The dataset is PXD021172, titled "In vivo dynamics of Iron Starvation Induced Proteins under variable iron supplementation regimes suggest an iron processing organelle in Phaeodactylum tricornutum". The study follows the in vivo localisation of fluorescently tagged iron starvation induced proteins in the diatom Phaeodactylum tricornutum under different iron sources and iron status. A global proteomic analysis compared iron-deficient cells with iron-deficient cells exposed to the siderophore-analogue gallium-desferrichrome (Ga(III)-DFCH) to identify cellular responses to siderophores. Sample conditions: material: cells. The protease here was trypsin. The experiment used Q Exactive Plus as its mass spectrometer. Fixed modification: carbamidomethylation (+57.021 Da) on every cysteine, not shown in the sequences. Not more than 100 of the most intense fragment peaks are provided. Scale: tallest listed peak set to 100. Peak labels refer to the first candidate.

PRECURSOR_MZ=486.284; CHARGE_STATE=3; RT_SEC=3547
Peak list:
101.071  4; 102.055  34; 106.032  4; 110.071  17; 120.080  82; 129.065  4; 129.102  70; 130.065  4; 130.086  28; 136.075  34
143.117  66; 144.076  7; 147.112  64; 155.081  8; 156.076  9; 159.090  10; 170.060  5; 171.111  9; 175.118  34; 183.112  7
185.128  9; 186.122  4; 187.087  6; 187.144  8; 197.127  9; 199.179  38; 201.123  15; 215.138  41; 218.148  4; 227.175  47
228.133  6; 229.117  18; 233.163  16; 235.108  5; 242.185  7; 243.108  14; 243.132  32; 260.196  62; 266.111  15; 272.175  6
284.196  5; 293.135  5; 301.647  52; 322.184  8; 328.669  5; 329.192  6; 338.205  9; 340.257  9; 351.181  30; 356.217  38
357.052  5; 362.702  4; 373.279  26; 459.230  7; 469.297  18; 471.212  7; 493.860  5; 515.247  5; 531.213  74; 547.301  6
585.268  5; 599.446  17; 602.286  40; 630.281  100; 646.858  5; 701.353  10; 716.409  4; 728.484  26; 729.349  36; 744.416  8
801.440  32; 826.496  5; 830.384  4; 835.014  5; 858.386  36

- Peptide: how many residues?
  13 amino acid residues.

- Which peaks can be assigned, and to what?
  E immonium (102.055); y1-18 (129.102); y1-17 (130.086); y1 (147.112); y3^2 (187.144); y2-18 (242.185); y2 (260.196); b5^2 (266.111); int. EIL-18 (338.205); int. ILL (340.257); int. EIL (356.217); y3 (373.279); int. EILL (469.297); b5 (531.213); y5 (599.446); a6 (602.286); b6 (630.281); b12-18^2 (646.858); a7 (701.353); y6 (728.484); b7 (729.349); b8 (858.386)

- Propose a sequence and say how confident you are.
  SGDRDVVEILLLK (almost certain)

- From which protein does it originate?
  histone deacetylase (PHATRDRAFT_45431, B7FXN5), residues 551 to 563.